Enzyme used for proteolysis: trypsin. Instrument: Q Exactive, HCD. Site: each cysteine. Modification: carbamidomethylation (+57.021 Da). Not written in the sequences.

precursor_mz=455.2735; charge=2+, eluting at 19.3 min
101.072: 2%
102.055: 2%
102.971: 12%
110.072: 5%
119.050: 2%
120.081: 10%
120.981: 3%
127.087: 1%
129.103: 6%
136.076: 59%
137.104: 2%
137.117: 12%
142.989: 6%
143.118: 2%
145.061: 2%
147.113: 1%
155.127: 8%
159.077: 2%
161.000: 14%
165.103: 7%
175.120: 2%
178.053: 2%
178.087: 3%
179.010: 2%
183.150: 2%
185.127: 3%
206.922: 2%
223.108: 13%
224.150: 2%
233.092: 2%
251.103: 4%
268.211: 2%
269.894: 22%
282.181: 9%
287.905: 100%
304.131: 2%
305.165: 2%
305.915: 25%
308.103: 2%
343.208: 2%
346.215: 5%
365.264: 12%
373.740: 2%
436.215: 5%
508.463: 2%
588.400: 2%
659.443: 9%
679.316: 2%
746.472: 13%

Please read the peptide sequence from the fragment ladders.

Neutral mass 908.532 Da (precursor m/z 455.2735, 2+).

y ions, from the C-terminus, starting at water plus a proton (19.018):
y1 155.127: +136.109 = K(+8.01)
y2 268.211: +113.084 = L/I
y3 365.264: +97.053 = P
y? 588.400: +223.136 = residues not identified by this step
y? 659.443: +71.043 = A
y? 746.472: +87.029 = S
From the last y ion up to MH+: 163.07 = Y

From these steps alone: YSA(223.136 Da)PLK(+8). L = Leu or Ile.

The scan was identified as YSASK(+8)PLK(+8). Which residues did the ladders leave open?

223.136 Da is SK(+8), whose residues add up to 223.141.
Its calculated mass is 908.530 Da, and the precursor gives 908.532.

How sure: near certain
Assigned peaks:
136.076	Imm-Y
137.117	y1-H2O
155.127	y1
223.108	a2
233.092	b2-H2O
251.103	b2
268.211	y2
304.131	b3-H2O
365.264	y3
373.740	y7(2+)
588.400	y5
659.443	y6
746.472	y7